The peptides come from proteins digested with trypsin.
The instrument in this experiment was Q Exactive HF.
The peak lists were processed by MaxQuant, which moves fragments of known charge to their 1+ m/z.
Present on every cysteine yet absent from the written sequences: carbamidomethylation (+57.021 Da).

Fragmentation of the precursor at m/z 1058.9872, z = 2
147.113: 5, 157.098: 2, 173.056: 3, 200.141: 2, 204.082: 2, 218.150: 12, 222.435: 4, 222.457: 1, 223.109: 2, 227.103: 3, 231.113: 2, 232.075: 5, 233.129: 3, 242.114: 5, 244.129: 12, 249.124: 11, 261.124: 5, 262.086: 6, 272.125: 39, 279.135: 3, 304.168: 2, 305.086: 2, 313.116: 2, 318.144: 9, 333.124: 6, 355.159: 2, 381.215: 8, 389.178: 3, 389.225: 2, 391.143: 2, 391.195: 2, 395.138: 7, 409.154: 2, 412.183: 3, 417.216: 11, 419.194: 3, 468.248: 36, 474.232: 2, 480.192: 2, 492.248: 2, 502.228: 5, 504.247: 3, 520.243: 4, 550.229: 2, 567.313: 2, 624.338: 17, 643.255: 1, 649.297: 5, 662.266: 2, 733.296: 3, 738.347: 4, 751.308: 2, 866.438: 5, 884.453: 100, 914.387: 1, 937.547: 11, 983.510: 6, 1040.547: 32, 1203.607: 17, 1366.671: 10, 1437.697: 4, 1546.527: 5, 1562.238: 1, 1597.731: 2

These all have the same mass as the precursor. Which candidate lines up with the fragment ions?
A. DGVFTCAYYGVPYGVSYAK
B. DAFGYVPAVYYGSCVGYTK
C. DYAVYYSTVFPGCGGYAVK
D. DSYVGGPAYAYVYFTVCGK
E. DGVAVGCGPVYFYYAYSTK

A

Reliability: 99%
Peak labels: 147.113 (y1), 218.150 (y2), 381.215 (y3), 468.248 (y4), 567.313 (y5), 624.338 (y6), 884.453 (y8), 983.510 (y9), 1040.547 (y10), 1203.607 (y11), 1366.671 (y12), 1437.697 (y13), 1597.731 (y14), 173.056 (b2), 272.125 (b3), 419.194 (b4), 520.243 (b5), 751.308 (b7), 200.141 (y2-H2O), 866.438 (y8-H2O), 502.228 (b5-H2O), 662.266 (b6-H2O), 733.296 (b7-H2O), 244.129 (a3), 492.248 (a5), 157.098 (internal GV), 204.082 (internal CA-CO), 231.113 (internal FT-H2O), 232.075 (internal CA), 233.129 (internal PY-CO), 249.124 (internal FT), 261.124 (internal PY), 262.086 (internal TC), 304.168 (internal GVF), 318.144 (internal PYG), 333.124 (internal TCA), 391.143 (internal FTC-H2O), 395.138 (internal CAY), 409.154 (internal FTC), 417.216 (internal YGVP), 480.192 (internal FTCA), 504.247 (internal PYGVS)